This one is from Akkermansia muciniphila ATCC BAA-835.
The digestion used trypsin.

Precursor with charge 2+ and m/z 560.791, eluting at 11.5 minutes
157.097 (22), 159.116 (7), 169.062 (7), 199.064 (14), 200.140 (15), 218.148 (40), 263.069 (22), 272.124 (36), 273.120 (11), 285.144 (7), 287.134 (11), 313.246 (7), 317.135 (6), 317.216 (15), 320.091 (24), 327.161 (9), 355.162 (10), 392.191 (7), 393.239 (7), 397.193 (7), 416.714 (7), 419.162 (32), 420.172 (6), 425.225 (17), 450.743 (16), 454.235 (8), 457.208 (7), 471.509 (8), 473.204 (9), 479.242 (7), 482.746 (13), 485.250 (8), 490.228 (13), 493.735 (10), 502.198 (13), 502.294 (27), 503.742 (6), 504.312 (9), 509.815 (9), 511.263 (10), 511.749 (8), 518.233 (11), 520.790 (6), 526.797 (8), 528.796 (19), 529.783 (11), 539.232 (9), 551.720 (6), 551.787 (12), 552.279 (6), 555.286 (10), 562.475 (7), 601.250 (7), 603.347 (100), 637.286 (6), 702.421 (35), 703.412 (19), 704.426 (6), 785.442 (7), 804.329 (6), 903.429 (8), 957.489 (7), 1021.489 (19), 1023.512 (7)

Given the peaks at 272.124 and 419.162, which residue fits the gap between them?
It works out to 147.038, which fits methionine (M) with oxidation (residue mass 147.035).

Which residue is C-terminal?
K, that is, lysine.

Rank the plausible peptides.
VGDM[Oxidation]VTGQVAK
ID confidence: 99%

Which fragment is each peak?
603.35 (y6), 218.15 (y2), 272.12 (b3), 702.42 (y7), 419.16 (b4), 502.29 (y5), 320.09 (int(GDM[Oxidation])), 263.07 (int(DM[Oxidation])), 157.10 (b2), 1021.49 (y10), 425.23 (y8++), 450.74 (y9-CH4SO++), 317.22 (y3), 200.14 (y2-H2O), 482.75 (y9++), 551.79 (prec-H2O++), 518.23 (b5), 287.13 (int(TGQ)), 511.26 (y10++), 355.16 (b4-CH4SO), 903.43 (b9), 416.71 (y8-NH3++), 552.28 (prec-NH3++)

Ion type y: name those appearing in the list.
y2, y3, y5, y6, y7, y8, y9 and y10.

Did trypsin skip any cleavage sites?
It has none.

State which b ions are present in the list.
b2, b3, b4, b5 and b9.